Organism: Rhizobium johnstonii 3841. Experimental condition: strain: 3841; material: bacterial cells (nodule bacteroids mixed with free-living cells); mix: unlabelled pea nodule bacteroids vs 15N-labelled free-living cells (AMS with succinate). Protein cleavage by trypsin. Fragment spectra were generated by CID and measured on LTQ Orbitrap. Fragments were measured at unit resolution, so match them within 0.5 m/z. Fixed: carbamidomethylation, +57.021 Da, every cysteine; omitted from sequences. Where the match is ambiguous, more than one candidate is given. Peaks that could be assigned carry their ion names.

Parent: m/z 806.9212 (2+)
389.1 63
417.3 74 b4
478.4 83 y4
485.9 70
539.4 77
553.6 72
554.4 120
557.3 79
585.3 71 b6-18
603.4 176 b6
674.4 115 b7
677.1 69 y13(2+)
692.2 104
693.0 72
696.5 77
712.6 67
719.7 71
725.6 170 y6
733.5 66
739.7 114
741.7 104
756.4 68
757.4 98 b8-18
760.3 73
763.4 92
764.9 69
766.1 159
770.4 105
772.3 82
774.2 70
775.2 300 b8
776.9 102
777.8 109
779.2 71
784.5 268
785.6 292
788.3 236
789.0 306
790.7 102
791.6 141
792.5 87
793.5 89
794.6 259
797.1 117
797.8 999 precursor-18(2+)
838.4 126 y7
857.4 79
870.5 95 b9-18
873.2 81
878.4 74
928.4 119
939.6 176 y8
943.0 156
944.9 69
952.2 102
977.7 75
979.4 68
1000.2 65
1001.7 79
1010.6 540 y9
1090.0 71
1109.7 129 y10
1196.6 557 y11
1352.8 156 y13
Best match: LM[Oxidation]GVSVATLCSALFK (0.99)
Modified residues: oxidation on M2
Molecular formula: C71H121N17O21S2
Mass error: -5.3 ppm
Bonds covered: 8 of 14
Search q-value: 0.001
Taxon: Rhizobium johnstonii
Precursor neutral mass: 1611.828 Da